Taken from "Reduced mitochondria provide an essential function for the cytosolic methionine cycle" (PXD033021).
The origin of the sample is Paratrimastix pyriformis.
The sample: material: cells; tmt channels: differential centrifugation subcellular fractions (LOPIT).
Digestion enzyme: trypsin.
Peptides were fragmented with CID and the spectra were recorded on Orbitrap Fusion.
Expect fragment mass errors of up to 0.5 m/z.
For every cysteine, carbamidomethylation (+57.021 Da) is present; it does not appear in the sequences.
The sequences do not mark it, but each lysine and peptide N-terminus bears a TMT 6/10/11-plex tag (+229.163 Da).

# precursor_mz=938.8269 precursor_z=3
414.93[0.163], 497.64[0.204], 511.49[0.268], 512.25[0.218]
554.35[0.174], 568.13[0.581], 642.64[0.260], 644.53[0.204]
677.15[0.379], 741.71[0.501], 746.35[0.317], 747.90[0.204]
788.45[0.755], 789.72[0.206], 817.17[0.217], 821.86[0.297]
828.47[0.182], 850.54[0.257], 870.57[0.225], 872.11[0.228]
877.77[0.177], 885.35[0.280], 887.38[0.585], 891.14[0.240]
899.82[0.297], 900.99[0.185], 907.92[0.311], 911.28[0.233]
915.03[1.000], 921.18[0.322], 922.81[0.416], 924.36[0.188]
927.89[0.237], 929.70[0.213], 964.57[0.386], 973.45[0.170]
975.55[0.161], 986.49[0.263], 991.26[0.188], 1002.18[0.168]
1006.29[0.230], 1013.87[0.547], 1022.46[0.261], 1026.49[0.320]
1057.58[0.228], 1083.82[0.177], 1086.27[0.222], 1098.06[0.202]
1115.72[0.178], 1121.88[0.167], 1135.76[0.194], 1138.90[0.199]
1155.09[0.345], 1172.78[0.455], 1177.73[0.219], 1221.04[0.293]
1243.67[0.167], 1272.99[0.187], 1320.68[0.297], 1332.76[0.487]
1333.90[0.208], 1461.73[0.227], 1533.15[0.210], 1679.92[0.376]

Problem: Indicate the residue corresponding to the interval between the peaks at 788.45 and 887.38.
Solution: Here the gap is 98.93, a match for valine (V) with its residue mass of 99.07.

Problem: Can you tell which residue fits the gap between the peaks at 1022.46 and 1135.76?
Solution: The spacing of 113.30 matches leucine or isoleucine (L/I), whose residue mass is 113.08.

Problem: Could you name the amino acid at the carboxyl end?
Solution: Arginine, i.e. R.

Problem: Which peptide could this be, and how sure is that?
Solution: TTPDALGHLFAECGEVVSVNIISR, 99%

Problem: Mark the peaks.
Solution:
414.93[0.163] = ?, 497.64[0.204] = ?, 511.49[0.268] = ?, 512.25[0.218] = ?
554.35[0.174] = ?, 568.13[0.581] = b9^2, 642.64[0.260] = ?, 644.53[0.204] = ?
677.15[0.379] = b11^2, 741.71[0.501] = b12^2, 746.35[0.317] = ?, 747.90[0.204] = ?
788.45[0.755] = y7, 789.72[0.206] = ?, 817.17[0.217] = ?, 821.86[0.297] = b13^2
828.47[0.182] = b6, 850.54[0.257] = b14^2, 870.57[0.225] = ?, 872.11[0.228] = ?
877.77[0.177] = ?, 885.35[0.280] = b7, 887.38[0.585] = y8, 891.14[0.240] = ?
899.82[0.297] = ?, 900.99[0.185] = ?, 907.92[0.311] = ?, 911.28[0.233] = ?
915.03[1.000] = b15^2, 921.18[0.322] = ?, 922.81[0.416] = ?, 924.36[0.188] = ?
927.89[0.237] = ?, 929.70[0.213] = ?, 964.57[0.386] = b16^2, 973.45[0.170] = ?
975.55[0.161] = ?, 986.49[0.263] = y9, 991.26[0.188] = ?, 1002.18[0.168] = ?
1006.29[0.230] = ?, 1013.87[0.547] = b17^2, 1022.46[0.261] = b8, 1026.49[0.320] = ?
1057.58[0.228] = b18^2, 1083.82[0.177] = ?, 1086.27[0.222] = y20^2, 1098.06[0.202] = b19-H2O^2
1115.72[0.178] = y10, 1121.88[0.167] = ?, 1135.76[0.194] = b9, 1138.90[0.199] = ?
1155.09[0.345] = b20-H2O^2, 1172.78[0.455] = y11, 1177.73[0.219] = ?, 1221.04[0.293] = b21^2
1243.67[0.167] = ?, 1272.99[0.187] = ?, 1320.68[0.297] = b23^2, 1332.76[0.487] = y12
1333.90[0.208] = y12 M+1, 1461.73[0.227] = y13, 1533.15[0.210] = ?, 1679.92[0.376] = y15

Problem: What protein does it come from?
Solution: Single-stranded TG1-3 DNA-binding protein (PAPYR_3937, A0ABQ8UKZ5), residues 14 to 37.

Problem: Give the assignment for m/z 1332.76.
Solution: That peak, m/z 1332.76, is y12: the last 12 residues (CGEVVSVNIISR), charge 1+.

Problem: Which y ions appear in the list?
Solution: y7, y8, y9, y10, y11, y12, y13, y15 and y20.

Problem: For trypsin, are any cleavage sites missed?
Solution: Zero.